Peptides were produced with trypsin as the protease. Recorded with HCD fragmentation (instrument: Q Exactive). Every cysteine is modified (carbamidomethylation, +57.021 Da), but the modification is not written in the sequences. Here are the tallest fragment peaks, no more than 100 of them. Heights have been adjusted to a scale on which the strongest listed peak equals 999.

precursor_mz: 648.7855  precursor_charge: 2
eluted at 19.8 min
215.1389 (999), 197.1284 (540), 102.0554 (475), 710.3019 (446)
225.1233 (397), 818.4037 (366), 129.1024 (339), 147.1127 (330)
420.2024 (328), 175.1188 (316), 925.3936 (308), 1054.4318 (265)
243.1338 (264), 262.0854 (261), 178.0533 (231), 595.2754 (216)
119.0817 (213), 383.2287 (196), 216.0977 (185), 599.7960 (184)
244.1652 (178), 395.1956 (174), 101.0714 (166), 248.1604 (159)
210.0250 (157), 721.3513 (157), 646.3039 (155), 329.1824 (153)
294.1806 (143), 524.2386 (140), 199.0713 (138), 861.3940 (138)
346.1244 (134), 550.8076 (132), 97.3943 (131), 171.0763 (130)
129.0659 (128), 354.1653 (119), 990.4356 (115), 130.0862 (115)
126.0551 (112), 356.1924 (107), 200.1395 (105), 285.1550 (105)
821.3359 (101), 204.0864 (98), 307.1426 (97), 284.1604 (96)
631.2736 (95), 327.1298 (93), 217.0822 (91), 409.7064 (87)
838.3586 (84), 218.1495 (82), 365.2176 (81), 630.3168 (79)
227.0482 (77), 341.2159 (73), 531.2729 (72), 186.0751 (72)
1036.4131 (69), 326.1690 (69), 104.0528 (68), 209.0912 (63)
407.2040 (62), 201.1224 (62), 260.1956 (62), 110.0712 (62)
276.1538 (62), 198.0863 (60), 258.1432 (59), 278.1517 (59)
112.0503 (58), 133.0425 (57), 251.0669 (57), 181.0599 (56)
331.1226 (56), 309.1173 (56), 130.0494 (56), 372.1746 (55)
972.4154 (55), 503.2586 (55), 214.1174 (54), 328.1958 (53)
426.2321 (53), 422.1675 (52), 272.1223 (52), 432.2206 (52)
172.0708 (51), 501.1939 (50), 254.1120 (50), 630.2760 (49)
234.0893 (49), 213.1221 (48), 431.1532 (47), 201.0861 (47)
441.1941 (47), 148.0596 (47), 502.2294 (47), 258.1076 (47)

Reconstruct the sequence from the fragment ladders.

Converting the precursor at m/z 648.7855 (2+) to neutral mass gives 1295.556 Da.

y-ion series, C-terminus onward, starting at 19.018 (water plus a proton):
y1 147.1127: +128.0949 = K
y2 248.1604: +101.0477 = T
y3 395.1956: +147.0352 = M(+15.99)
y4 524.2386: +129.0430 = E
y5 595.2754: +71.0368 = A
y6 710.3019: +115.0265 = D
y7 838.3586: +128.0567 = Q
y8 925.3936: +87.0350 = S
y9 1054.4318: +129.0382 = E
Whole peptide (MH+) minus the last y ion: 242.13 = a gap, perhaps E + L/I, or K + N

b ladder, starting at 1.007 for a proton, read from the N-terminus:
b2 243.1338: +242.1265 = a gap, perhaps E + L/I, or K + N
b3 372.1746: +129.0408 = E

Result: {242.1265}ESQDAEM[Oxidation]TK, incomplete where a mass is shown.

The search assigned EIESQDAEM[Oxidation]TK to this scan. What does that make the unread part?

EI weighs 242.127, for the gap of 242.1265.
Its calculated mass is 1295.555 Da, and the precursor gives 1295.556.

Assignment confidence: 99%
Identified fragments: 215.1389: a2, 102.0554: a1, 710.3019: y6, 225.1233: b2-H2O, 129.1024: y1-H2O, 147.1127: y1, 925.3936: y8, 1054.4318: y9, 243.1338: b2, 595.2754: y5, 395.1956: y3, 101.0714: immonium Q, 248.1604: y2, 646.3039: y6-CH4SO, 524.2386: y4, 861.3940: y8-CH4SO, 354.1653: b3-H2O, 990.4356: y9-CH4SO, 130.0862: y1-NH3, 821.3359: y7-NH3, 838.3586: y7, 531.2729: y5-CH4SO, 104.0528: immonium M, 331.1226: internal SQD, 372.1746: b3, 441.1941: b4-H2O